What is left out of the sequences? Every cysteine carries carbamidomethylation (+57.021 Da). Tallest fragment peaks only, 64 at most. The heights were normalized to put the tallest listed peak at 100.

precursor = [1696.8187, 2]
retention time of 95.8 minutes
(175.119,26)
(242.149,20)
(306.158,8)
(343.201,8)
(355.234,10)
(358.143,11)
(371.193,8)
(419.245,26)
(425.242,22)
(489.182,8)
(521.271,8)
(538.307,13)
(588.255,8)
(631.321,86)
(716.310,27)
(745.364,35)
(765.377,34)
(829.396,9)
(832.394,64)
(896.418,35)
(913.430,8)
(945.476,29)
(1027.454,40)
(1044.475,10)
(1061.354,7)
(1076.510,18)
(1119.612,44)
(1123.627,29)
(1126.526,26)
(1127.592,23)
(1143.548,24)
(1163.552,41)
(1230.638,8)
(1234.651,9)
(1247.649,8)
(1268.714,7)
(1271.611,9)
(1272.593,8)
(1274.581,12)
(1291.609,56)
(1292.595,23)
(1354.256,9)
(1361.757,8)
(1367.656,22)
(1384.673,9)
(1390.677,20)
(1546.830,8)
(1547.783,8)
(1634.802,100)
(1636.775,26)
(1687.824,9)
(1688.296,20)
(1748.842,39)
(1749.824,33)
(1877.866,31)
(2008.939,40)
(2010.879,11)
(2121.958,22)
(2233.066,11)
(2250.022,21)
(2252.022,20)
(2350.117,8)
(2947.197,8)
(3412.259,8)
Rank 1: QLLSNPEMMVQIMENPFVQSMLSNPDLMR
Conf.: firm, 99%
Modifications: none; Molecular formula: C145H238N38O45S5; Theoretical neutral mass: 3391.6107 Da; Error: +3.6 ppm; Backbone bonds with an ion: 21 of 28; Protein match: Ubiquilin-1 (UBQLN1, Q9UMX0); Species: Homo sapiens; Order not fixed by the main ion series: Q1-L2, S4-M8, P16-F17, P25-D26
Annotation: 175.119 is y1, 306.158 is y2, 419.245 is y3, 631.321 is y5, 745.364 is y6, 832.394 is y7, 945.476 is y8, 1076.510 is y9, 1163.552 is y10, 1291.609 is y11, 1390.677 is y12, 1634.802 is y14, 1748.842 is y15, 1877.866 is y16, 2008.939 is y17, 242.149 is b2, 355.234 is b3, 913.430 is b8, 1044.475 is b9, 1143.548 is b10, 1271.611 is b11, 1384.673 is b12, 1274.581 is y11-NH3, 2233.066 is y19-NH3, 425.242 is b4-NH3, 538.307 is b5-H2O, 765.377 is b7-NH3, 896.418 is b8-NH3, 1027.454 is b9-NH3, 1126.526 is b10-NH3, 1367.656 is b12-NH3, 1687.824 is precursor-H2O^2, 1688.296 is precursor-NH3^2, 358.143 is int. PEM, 489.182 is int. PEMM, 716.310 is int. PEMMVQ

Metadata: In terms of species, the sample is from Homo sapiens. Experimental condition: extract: whole proteome; method: triplex SILAC (light/medium/heavy), basic reversed-phase fractionation, Q Exactive; silac mix: light DMSO, medium lenalidomide 1 uM, heavy lenalidomide 10 uM; fraction: 10. The protease used was trypsin. Precursors were fragmented using HCD.